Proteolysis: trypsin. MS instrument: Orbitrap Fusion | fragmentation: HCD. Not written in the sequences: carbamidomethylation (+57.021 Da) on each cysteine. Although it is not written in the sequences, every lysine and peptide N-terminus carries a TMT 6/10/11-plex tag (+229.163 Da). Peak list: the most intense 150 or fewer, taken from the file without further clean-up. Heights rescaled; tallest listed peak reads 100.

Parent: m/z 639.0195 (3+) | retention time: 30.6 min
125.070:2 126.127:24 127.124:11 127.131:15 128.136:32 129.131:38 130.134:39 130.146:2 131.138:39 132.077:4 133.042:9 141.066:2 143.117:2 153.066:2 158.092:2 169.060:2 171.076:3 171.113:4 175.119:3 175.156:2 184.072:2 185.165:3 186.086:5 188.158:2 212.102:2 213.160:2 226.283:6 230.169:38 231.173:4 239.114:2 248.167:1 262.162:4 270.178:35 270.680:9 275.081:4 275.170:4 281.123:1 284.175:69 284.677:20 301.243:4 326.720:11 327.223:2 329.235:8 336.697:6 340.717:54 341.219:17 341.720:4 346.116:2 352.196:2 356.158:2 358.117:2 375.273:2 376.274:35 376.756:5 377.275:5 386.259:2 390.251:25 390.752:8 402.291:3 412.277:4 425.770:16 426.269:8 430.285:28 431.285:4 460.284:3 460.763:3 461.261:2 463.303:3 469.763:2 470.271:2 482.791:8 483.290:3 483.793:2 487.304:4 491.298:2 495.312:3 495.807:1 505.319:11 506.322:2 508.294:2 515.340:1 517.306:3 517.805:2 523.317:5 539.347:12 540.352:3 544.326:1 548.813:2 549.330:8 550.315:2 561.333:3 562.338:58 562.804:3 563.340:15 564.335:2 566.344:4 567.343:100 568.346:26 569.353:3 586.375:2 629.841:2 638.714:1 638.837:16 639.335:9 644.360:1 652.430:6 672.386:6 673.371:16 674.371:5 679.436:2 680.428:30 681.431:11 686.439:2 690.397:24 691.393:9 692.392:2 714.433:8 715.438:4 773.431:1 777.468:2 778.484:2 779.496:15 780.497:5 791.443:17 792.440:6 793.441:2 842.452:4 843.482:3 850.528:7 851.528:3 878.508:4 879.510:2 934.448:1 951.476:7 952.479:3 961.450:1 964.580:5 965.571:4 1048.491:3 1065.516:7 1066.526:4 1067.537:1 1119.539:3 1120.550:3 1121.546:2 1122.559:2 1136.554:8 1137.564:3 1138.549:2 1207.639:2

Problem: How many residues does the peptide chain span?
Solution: Its length is 13 residues.

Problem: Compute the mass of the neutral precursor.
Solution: It is 1914.037 Da, since (m/z − 1.00728) × 3 gives that value.

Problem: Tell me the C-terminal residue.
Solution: K, that is, lysine.

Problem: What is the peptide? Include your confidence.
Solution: VTHLVANCTQGEK
Reliability: 99%

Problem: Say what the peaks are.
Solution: tag reporter = 126.127 | tag reporter = 127.124 | tag reporter = 127.131 | tag reporter = 128.136 | tag reporter = 129.131 | tag reporter = 130.134 | tag reporter = 130.146 | tag reporter = 131.138 | C(cam) immonium = 133.042 | int VA-CO = 143.117 | int AN-CO = 158.092 | int VA = 171.113 | int LV-CO = 185.165 | int AN = 186.086 | int LV = 213.160 | cleaved tag = 230.169 | cleaved tag isotope = 231.173 | int TH = 239.114 | int NC = 275.081 | b3-H2O^2 = 275.170 | b3^2 = 284.175 | b3^2 isotope = 284.677 | a1 = 301.243 | b1 = 329.235 | y4-H2O^2 = 336.697 | b4^2 = 340.717 | b4^2 isotope = 341.219 | b4^2 2nd isotope = 341.720 | int ANC = 346.116 | int THL = 352.196 | y1 = 376.274 | y1 isotope = 377.275 | b5^2 = 390.251 | b5^2 isotope = 390.752 | a2 = 402.291 | b2-H2O = 412.277 | b6^2 = 425.770 | b6^2 isotope = 426.269 | b2 = 430.285 | b2 isotope = 431.285 | b7^2 = 482.791 | b7^2 isotope = 483.290 | b7^2 2nd isotope = 483.793 | y2-H2O = 487.304 | y2 = 505.319 | y2 isotope = 506.322 | a3 = 539.347 | a3 isotope = 540.352 | y3-H2O = 544.326 | b3-H2O = 549.330 | y3 = 562.338 | b8^2 = 562.804 | y3 isotope = 563.340 | b3 = 567.343 | b3 isotope = 568.346 | b3 2nd isotope = 569.353 | a4 = 652.430 | y4-H2O = 672.386 | y4-NH3 = 673.371 | y4-NH3 isotope = 674.371 | b4 = 680.428 | b4 isotope = 681.431 | y4 = 690.397 | y5-H2O = 773.431 | b5 = 779.496 | b5 isotope = 780.497 | y5 = 791.443 | y5 isotope = 792.440 | y5 2nd isotope = 793.441 | b6 = 850.528 | b6 isotope = 851.528 | y6-NH3 = 934.448 | y6 = 951.476 | y6 isotope = 952.479 | b7 = 964.580 | y7-NH3 = 1048.491 | y7 = 1065.516 | y7 isotope = 1066.526 | y7 2nd isotope = 1067.537 | y8 = 1136.554 | y8 isotope = 1137.564 | b9-H2O = 1207.639

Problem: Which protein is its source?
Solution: Protein ECT2 (ECT2, Q9H8V3), residues 214 to 226.